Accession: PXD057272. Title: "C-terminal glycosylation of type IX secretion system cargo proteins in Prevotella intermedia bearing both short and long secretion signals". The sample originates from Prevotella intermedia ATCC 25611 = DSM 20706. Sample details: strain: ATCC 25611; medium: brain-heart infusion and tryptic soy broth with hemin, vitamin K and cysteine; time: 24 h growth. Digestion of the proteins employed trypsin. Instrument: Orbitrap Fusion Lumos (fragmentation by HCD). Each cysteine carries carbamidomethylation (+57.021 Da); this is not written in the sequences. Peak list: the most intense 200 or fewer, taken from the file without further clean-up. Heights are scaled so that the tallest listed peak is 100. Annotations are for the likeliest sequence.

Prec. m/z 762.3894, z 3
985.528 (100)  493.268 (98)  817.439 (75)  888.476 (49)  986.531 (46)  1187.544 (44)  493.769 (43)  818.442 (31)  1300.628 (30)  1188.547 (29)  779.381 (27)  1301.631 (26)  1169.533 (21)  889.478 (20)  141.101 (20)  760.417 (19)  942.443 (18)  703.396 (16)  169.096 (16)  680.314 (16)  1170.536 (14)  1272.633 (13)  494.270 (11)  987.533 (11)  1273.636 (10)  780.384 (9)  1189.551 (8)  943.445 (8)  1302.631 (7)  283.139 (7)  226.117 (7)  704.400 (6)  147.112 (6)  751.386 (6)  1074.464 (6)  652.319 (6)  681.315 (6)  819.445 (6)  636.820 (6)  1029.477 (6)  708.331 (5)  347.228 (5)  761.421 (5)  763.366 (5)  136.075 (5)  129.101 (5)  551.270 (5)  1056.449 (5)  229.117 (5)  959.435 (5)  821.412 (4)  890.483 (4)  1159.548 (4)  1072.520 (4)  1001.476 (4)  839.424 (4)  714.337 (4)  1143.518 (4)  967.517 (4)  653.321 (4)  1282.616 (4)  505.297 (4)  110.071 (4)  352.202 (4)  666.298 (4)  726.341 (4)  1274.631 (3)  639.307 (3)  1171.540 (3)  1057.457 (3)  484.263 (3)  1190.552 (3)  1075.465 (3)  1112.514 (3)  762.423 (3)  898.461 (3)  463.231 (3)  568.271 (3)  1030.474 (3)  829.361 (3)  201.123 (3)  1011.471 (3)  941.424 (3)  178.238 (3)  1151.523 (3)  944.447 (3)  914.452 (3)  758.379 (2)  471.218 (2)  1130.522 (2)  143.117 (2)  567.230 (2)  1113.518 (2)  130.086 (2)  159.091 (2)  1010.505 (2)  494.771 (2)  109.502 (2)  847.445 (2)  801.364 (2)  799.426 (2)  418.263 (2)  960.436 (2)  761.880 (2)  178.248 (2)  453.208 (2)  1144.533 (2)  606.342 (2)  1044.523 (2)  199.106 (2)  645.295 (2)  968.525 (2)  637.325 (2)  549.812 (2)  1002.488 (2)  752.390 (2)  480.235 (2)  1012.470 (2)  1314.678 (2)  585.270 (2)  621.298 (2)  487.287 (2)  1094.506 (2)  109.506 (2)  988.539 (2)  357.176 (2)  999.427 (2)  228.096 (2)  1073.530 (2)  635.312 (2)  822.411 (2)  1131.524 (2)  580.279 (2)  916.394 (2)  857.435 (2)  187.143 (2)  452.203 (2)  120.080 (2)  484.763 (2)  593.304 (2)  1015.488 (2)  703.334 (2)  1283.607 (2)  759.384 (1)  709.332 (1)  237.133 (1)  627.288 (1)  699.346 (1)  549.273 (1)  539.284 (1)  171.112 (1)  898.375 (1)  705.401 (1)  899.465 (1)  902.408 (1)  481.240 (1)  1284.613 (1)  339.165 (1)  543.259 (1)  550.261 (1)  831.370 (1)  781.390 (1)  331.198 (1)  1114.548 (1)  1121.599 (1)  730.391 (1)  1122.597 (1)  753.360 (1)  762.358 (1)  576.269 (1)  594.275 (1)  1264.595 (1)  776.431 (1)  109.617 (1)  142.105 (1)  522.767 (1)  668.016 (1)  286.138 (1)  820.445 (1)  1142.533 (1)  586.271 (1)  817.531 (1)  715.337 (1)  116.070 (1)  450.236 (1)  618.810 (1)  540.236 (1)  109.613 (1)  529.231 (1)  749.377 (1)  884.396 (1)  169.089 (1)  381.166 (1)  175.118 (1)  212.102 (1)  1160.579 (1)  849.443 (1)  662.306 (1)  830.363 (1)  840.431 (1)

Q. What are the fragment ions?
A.
110.071,immonium H
129.101,y1-H2O
130.086,y1-NH3
136.075,immonium Y
141.101,PA-CO internal
142.105,PA-CO internal isotope
143.117,GL-CO internal
147.112,y1
159.091,immonium W
169.096,PA internal
171.112,GL internal
199.106,PT internal
201.123,a2
212.102,GGP internal
226.117,PAG internal
229.117,b2
237.133,HV internal
283.139,PAGG internal
286.138,PTS internal
339.165,b4-H2O
347.228,y3
352.202,y7²⁺
357.176,b4
381.166,GWH internal
418.263,y4
452.203,AGWH internal
480.235,GWHV internal
481.240,PAGGPT internal
484.263,y11-H2O²⁺
484.763,y11-H2O²⁺ isotope
487.287,y5-H2O
493.268,y11²⁺
493.769,y11²⁺ isotope
494.270,y11²⁺ 2nd isotope
494.771,y11²⁺ 3rd isotope
505.297,y5
543.259,b5
549.812,y12²⁺
585.270,b11-H2O²⁺
586.271,WHVY internal
594.275,b11²⁺
606.342,y6
652.319,a6
653.321,a6 isotope
662.306,b6-H2O
680.314,b6
681.315,b6 isotope
699.346,b13²⁺
703.396,y7
704.400,y7 isotope
705.401,y7 2nd isotope
751.386,a7
752.390,a7 isotope
760.417,y8
761.421,y8 isotope
762.423,y8 2nd isotope
779.381,b7
780.384,b7 isotope
781.390,b7 2nd isotope
799.426,y9-H2O
817.439,y9
818.442,y9 isotope
819.445,y9 2nd isotope
820.445,y9 3rd isotope
888.476,y10
889.478,y10 isotope
890.483,y10 2nd isotope
914.452,a8
942.443,b8
943.445,b8 isotope
944.447,b8 2nd isotope
967.517,y11-H2O
968.525,y11-H2O isotope
985.528,y11
986.531,y11 isotope
987.533,y11 2nd isotope
988.539,y11 3rd isotope
1001.476,a9
1011.471,b9-H2O
1012.470,b9-H2O isotope
1029.477,b9
1030.474,b9 isotope
1112.514,b10-H2O
1113.518,b10-H2O isotope
1130.522,b10
1131.524,b10 isotope
1159.548,a11
1169.533,b11-H2O
1170.536,b11-H2O isotope
1171.540,b11-H2O 2nd isotope
1187.544,b11
1188.547,b11 isotope
1189.551,b11 2nd isotope
1190.552,b11 3rd isotope
1272.633,a12
1273.636,a12 isotope
1274.631,a12 2nd isotope
1282.616,b12-H2O
1300.628,b12
1301.631,b12 isotope
1302.631,b12 2nd isotope

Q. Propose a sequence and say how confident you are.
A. IDAGWHVYSTGLPAGGPTSASIK
Certainty: 0.99

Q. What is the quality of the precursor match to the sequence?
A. By calculation the m/z is 762.3902, which means an error of -1.1 ppm.

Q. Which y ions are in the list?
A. y1, y3, y4, y5, y6, y7, y8, y9, y10, y11 and y12.

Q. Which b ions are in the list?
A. b2, b4, b5, b6, b7, b8, b9, b10, b11, b12 and b13.

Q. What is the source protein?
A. Thiol:disulfide interchange protein DsbD (PIOMA14_I_1931, A0A0T7AN77), residues 62 to 84 (not unique: other genes encoding it, 12).